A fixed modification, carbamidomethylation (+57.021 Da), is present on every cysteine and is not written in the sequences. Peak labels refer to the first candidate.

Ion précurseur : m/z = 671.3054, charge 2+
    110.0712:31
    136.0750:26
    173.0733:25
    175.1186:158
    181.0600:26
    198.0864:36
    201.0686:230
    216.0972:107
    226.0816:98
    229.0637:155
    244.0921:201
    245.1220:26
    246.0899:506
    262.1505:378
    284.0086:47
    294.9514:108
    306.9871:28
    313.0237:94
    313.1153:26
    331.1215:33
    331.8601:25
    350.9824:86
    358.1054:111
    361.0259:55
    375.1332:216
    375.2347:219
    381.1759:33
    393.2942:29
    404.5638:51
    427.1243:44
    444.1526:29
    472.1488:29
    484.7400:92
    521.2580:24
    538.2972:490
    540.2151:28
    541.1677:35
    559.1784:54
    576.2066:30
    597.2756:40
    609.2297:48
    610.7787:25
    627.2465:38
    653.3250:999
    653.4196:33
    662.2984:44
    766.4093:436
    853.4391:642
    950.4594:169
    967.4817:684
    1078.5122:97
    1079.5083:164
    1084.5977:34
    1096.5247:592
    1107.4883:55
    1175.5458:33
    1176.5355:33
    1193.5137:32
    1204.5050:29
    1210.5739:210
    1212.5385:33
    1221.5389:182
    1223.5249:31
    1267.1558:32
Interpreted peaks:
653.3250  y5
967.4817  y8
853.4391  y7
1096.5247  y9
246.0899  b2
538.2972  y4
766.4093  y6
262.1505  y2
375.2347  y3
375.1332  b3
1210.5739  y10
244.0921  internal-NE
950.4594  y8-NH3
1079.5083  y9-NH3
175.1186  y1
229.0637  b2-NH3
358.1054  b3-NH3
216.0972  internal-NE-CO
226.0816  internal-NE-H2O
1078.5122  y9-H2O
559.1784  b5-NH3
662.2984  prec-H2O^2
597.2756  y10-NH3^2
331.1215  internal-ENS
576.2066  b5
472.1488  b4-NH3
245.1220  y2-NH3
313.1153  internal-ENS-H2O
136.0750  Imm-Y
Putative IDs:
  MNENSIDYISR [99%]
Modifications: none
Formula: C55H88N16O21S
Calculated mass: 1340.6031 Da
Mass error: -5.1 ppm
Share of listed intensity explained: 79%
Backbone bonds with an ion: 10 of 10
Taxon: Homo sapiens
Observed mass: 1340.596 Da
Stretches of unproven order: none

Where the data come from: Source organism: Homo sapiens. The technique used to fragment the peptides was HCD.